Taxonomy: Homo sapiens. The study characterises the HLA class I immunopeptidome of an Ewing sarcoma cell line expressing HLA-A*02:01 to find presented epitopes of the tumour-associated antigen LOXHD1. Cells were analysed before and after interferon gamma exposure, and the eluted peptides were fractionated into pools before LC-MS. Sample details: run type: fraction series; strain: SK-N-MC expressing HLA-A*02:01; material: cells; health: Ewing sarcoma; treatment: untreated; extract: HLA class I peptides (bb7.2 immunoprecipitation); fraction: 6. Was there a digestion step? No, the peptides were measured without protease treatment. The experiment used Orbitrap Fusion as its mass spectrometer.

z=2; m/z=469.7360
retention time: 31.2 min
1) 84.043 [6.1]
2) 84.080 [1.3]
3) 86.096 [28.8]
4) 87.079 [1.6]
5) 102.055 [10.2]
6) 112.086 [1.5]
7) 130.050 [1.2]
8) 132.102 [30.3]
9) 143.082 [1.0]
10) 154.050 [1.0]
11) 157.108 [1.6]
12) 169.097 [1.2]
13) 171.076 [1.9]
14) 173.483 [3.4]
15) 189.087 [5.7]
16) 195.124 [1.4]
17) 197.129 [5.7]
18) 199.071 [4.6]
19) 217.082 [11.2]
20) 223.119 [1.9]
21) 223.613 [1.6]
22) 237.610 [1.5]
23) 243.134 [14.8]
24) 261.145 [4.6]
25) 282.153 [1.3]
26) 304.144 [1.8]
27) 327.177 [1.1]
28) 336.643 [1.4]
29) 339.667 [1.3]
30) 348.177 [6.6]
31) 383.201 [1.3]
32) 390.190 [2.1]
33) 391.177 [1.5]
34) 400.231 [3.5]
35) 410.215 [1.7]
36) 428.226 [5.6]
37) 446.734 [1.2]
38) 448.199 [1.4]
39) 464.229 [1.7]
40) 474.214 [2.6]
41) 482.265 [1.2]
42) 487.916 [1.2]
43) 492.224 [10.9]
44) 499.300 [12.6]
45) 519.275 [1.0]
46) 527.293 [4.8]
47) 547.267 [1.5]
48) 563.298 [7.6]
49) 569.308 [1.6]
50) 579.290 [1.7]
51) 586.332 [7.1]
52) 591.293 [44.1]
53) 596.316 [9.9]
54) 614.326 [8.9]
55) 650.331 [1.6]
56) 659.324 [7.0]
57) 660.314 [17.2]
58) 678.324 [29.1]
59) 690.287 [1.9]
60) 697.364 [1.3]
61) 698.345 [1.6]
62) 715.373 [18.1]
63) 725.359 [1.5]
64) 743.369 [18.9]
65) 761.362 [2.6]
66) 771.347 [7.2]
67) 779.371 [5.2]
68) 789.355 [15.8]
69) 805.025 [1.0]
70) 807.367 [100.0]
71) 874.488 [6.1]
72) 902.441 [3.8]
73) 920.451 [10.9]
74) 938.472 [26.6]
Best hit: RM[Oxidation]STVSEL [99%]
Elemental formula: C37H67N11O15S; Theoretical neutral mass: 937.4539 Da; Precursor error: +3.8 ppm; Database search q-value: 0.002; Protein match: Kinesin-like protein KIF2C (KIF2C, Q99661); Measured neutral mass: 937.457 Da
Matched peaks:
y1 +L	132.102
y2 +E	261.145
y3 +S	348.177
b2 +RM[Oxidation]	304.144
b3 +S	391.177
b4 +T	492.224
b5 +V	591.293
b6 +S	678.324
b6²⁺	339.667
b7 +E	807.367
y2-H2O	243.134
b3-CH4SO	327.177
b4-CH4SO	428.226
b4-H2O	474.214
b4-H2O²⁺	237.610
b5-CH4SO	527.293
b6-CH4SO	614.326
b6-H2O	660.314
b7-CH4SO	743.369
b7-H2O	789.355
a4	464.229
a5	563.298
a6	650.331
a7	779.371
internal ST-H2O	171.076
internal ST	189.087
internal SE-H2O	199.071
internal SE	217.082
Imm-L/I	86.096
Imm-E	102.055
Imm-R-NH3	112.086